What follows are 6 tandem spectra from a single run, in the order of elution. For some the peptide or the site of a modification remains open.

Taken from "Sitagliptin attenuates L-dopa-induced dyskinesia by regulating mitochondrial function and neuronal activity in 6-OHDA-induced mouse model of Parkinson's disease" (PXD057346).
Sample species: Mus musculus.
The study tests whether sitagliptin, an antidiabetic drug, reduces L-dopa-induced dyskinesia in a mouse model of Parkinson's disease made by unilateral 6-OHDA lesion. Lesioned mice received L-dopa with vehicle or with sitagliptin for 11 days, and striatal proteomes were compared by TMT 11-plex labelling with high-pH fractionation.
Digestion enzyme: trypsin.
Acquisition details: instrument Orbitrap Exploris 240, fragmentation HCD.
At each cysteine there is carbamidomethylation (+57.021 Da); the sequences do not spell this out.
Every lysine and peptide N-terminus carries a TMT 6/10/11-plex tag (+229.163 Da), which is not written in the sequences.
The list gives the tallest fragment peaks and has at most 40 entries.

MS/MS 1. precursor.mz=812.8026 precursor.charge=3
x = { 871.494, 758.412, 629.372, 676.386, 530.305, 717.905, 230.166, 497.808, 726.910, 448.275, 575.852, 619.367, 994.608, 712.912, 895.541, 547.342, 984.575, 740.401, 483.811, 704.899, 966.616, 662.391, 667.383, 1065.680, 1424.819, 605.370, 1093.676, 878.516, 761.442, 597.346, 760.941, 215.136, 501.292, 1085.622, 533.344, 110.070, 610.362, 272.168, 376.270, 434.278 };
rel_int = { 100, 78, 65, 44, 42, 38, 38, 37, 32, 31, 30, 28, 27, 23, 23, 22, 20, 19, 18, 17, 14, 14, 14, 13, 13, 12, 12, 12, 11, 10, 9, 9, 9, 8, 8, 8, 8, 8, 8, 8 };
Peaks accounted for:
  215.136 int. TI
  230.166 tag ion
  376.270 y1+
  448.275 b6++
  497.808 b7++
  501.292 b2+
  530.305 y3+
  547.342 b8++
  575.852 b9++
  597.346 b3-NH3+
  610.362 b10-H2O++
  619.367 b10++
  629.372 y4+
  667.383 b11-H2O++
  676.386 b11++
  717.905 b12-H2O++
  726.910 b12++
  740.401 y5-H2O+
  758.412 y5+
  871.494 y6+
  878.516 b6-NH3+
  895.541 b6+
  966.616 a7+
  984.575 y7+
  994.608 b7+
  1065.680 a8+
  1085.622 y8+
  1093.676 b8+
Leading candidate: DRLPLAVVGSNTIIEVN[Ammonia-loss]GK
Conf.: favoured

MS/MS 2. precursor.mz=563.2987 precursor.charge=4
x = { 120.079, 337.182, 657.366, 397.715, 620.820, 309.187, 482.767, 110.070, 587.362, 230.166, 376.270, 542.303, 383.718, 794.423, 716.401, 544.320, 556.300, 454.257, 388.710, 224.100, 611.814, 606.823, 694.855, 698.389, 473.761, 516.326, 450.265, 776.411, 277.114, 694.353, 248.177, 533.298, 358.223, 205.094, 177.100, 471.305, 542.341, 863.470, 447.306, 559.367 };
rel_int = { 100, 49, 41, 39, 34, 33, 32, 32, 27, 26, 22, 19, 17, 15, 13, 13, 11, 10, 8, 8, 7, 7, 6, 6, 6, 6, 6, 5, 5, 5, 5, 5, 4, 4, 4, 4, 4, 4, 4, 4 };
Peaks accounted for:
  110.070 imm H
  120.079 imm F
  177.100 int. GF-CO
  205.094 int. GF
  230.166 tag ion
  277.114 int. FE
  358.223 b1+
  376.270 y1+
  388.710 b5-H2O++
  397.715 b5++
  447.306 y2+
  454.257 b6++
  471.305 b2+
  473.761 b7-H2O++
  482.767 b7++
  516.326 y3+
  542.341 b3+
  556.300 b8++
  587.362 y4+
  611.814 b9-H2O++
  620.820 b9++
  657.366 b4+
  694.353 b10++
  694.855 b10++ M+1
  698.389 y5-H2O+
  716.401 y5+
  776.411 b5-H2O+
  794.423 b5+
  863.470 y6+
Leading candidate: QLADHLGFEFFEAS[Dehydrated]AK
Conf.: probable
Backbone bonds with an ion: 15 of 15; Taxon: Mus musculus

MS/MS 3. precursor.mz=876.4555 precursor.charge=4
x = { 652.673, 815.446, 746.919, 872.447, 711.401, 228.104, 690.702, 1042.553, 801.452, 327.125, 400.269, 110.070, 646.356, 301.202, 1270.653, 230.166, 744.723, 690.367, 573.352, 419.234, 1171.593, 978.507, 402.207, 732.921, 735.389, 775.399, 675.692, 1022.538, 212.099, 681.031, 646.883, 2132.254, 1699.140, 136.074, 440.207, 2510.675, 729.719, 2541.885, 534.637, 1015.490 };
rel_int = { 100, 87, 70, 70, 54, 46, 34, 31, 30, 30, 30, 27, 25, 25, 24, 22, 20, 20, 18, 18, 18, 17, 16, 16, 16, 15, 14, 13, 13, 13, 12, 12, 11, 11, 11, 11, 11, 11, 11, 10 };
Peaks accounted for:
  110.070 imm H
  136.074 imm Y
  212.099 int. PN
  230.166 tag ion
  301.202 b1+
  327.125 int. PND
  400.269 b2+
  402.207 y3-NH3+
  419.234 y3+
  440.207 int. PNDL
  573.352 b6++
  646.356 y5+
  646.883 b7++
  652.673 b13+++
  690.367 b14+++
  690.702 b14+++ M+1
  711.401 b8++
  744.723 b15+++
  746.919 b9++
  775.399 y6+
  815.446 b10++
  872.447 y7+
  978.507 b13++
  1022.538 int. PYQKFE
  1042.553 y9+
  1171.593 y10+
  1270.653 y11+
Leading candidate: AVPYQKFEAHPNDLYVEGLPENIPFR with an M+1 precursor
Conf.: probable
Backbone bonds with an ion: 16 of 25; Taxon: Mus musculus

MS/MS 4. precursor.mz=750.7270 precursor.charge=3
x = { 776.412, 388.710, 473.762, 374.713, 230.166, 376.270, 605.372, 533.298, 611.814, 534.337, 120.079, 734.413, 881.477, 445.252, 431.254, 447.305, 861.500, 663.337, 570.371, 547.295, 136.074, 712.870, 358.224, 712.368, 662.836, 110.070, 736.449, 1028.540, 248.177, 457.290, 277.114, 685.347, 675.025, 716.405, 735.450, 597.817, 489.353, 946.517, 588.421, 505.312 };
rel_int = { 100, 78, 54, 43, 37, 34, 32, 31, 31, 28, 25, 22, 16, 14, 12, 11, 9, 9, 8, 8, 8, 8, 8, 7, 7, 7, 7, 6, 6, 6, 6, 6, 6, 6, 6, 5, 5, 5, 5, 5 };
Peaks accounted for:
  110.070 imm H
  120.079 imm F
  230.166 tag ion
  277.114 int. FE
  358.224 b1+
  376.270 y1+
  388.710 b5++
  445.252 b6++
  447.305 y2+
  473.762 b7++
  534.337 y3+
  547.295 b8++
  605.372 y4+
  611.814 b9++
  685.347 b10++
  716.405 y5-H2O+
  734.413 y5+
  776.412 b5+
  881.477 y6+
  946.517 b7+
  1028.540 y7+
Leading candidate: QLAD[Dehydrated]HLGFEFFEASAK
Conf.: probable
Backbone bonds with an ion: 12 of 15; Taxon: Mus musculus

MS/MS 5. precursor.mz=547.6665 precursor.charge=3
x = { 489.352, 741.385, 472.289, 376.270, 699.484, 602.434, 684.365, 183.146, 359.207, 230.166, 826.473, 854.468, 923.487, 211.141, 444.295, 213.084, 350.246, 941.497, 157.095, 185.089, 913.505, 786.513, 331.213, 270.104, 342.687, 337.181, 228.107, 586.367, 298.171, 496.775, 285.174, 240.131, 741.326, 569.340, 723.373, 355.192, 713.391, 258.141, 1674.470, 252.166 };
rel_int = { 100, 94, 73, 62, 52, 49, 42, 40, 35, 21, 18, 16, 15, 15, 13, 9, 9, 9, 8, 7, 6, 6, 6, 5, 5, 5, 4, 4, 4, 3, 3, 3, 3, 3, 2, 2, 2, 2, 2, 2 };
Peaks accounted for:
  157.095 int. SP-CO
  183.146 int. LP-CO
  185.089 int. SP
  211.141 int. LP
  213.084 int. PD
  230.166 tag ion
  240.131 int. GLS-H2O
  258.141 int. GLS
  270.104 int. PDG
  298.171 int. LSP
  331.213 a1+
  350.246 y4++
  355.192 int. GLSP
  359.207 b1+
  376.270 y1+
  444.295 a2+
  472.289 b2+
  489.352 y2+
  569.340 b3+
  602.434 y3+
  684.365 b4+
  699.484 y4+
  713.391 a5+
  723.373 b5-H2O+
  741.385 b5+
  786.513 y5+
  826.473 a6+
  854.468 b6+
  913.505 a7+
  923.487 b7-H2O+
  941.497 b7+
Leading candidate: ELPDGLSPLLK with an M+1 precursor
Conf.: secure
Backbone bonds with an ion: 10 of 10; Taxon: Mus musculus

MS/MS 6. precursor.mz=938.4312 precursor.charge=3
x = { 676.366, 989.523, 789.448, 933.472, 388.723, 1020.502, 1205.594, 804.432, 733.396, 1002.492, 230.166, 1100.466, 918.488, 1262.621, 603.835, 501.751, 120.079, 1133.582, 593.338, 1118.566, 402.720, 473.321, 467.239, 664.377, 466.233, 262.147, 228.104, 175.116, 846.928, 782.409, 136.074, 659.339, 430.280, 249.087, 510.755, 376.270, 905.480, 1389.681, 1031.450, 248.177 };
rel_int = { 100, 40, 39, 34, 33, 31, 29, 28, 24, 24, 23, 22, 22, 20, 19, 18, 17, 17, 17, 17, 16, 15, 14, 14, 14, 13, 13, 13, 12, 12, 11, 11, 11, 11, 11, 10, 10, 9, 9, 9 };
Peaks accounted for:
  120.079 imm F
  136.074 imm Y
  175.116 y1+
  230.166 tag ion
  249.087 int. TM[Oxidation]
  262.147 y2+
  430.280 b2+
  466.233 y4+
  593.338 b3+
  659.339 y6-NH3+
  664.377 b4+
  676.366 y6+
  733.396 b5-H3PO4+
  789.448 y7+
  804.432 b6-H3PO4+
  918.488 y8+
  933.472 b7-H3PO4+
  989.523 y9+
  1020.502 b8-H3PO4+
  1031.450 b7+
  1100.466 b8-H2O+
  1118.566 y10+
  1133.582 b9-H3PO4+
  1205.594 y11+
  1262.621 b10-H3PO4+
  1389.681 y13-CH4SO+
Leading candidate: LSYAS[Phospho]AESLETM[Oxidation]SEAELPLGFSR
Conf.: secure
Backbone bonds with an ion: 13 of 22; Taxon: Mus musculus